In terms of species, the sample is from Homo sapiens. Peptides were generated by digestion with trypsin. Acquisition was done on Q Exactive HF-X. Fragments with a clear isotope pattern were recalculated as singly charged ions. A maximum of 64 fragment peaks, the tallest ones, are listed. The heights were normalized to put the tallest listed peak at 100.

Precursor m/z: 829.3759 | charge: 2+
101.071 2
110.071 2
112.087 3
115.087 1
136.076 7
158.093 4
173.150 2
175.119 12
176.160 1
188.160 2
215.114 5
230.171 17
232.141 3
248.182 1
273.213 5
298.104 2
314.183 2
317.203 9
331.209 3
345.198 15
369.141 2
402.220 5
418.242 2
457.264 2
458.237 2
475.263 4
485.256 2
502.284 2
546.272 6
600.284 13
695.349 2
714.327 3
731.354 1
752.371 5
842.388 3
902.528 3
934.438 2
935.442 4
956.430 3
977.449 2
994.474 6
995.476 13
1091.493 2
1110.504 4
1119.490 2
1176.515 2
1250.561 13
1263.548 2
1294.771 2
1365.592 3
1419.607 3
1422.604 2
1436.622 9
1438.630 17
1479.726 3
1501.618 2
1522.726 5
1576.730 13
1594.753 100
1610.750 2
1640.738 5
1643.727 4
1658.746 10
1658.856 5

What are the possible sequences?
(+229.16)-DGM(+15.99)DNQGGYGSVGR 0.99

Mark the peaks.
230.171 (cleaved tag); 345.198 (b1); 600.284 (b4-CH4SO); 175.119 (y1); 317.203 (a1); 136.076 (immonium Y); 994.474 (y10); 752.371 (y8); 402.220 (b2); 215.114 (y2-NH3); 158.093 (y1-NH3); 475.263 (y5); 842.388 (b6-CH4SO); 956.430 (b8-CH4SO); 232.141 (y2); 112.087 (immonium R-NH3); 331.209 (y3); 714.327 (b5-CH4SO); 695.349 (y7); 314.183 (y3-NH3); 977.449 (y10-NH3); 458.237 (y5-NH3); 1091.493 (y11-H2O); 485.256 (b3-CH4SO); 1263.548 (b11-CH4SO); 418.242 (y4); 1176.515 (b10-CH4SO); 1119.490 (b9-CH4SO); 101.071 (immonium Q)

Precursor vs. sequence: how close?
The calculated value is m/z 829.3755, and the resulting error is +0.5 ppm.